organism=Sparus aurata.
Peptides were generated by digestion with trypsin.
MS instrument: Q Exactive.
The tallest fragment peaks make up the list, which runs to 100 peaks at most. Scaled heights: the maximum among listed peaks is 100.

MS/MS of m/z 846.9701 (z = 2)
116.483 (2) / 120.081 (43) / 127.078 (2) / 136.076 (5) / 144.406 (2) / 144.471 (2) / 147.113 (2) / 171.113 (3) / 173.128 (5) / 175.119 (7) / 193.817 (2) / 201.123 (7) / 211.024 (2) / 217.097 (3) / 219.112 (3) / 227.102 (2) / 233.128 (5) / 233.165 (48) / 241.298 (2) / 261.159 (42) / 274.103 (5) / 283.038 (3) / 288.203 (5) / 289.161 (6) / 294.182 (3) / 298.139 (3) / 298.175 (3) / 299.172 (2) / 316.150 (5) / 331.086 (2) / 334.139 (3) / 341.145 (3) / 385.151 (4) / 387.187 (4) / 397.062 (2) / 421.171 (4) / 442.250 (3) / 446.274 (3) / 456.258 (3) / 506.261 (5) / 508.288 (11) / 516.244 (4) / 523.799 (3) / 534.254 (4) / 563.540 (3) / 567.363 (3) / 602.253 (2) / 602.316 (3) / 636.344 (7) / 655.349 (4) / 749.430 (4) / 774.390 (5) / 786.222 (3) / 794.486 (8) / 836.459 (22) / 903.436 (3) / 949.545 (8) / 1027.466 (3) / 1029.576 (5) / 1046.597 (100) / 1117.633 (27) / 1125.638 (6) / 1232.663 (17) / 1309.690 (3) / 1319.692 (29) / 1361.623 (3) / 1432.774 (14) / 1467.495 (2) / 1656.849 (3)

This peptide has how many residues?
A total of 15 residues.

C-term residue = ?
Arginine (R)

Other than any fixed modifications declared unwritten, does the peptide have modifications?
Modifications to report: none.

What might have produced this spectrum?
* FLLSDAPLSLQGYIR | 99%

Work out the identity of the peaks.
120.081: F immonium | 136.076: Y immonium | 173.128: LS-CO internal | 175.119: y1 | 201.123: LS internal | 233.165: a2 | 261.159: b2 | 274.103: SDA internal | 288.203: y2 | 298.139: LSD-H2O internal | 298.175: PLS internal | 299.172: LQG internal | 316.150: LSD internal | 387.187: LSDA internal | 508.288: y4 | 523.799: y9^2 | 636.344: y5 | 749.430: y6 | 836.459: y7 | 949.545: y8 | 1029.576: y9-NH3 | 1046.597: y9 | 1117.633: y10 | 1232.663: y11 | 1319.692: y12 | 1432.774: y13

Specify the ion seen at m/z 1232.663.
The annotation at m/z 1232.663 is y11, which stands for the last 11 residues (DAPLSLQGYIR), charge 1+.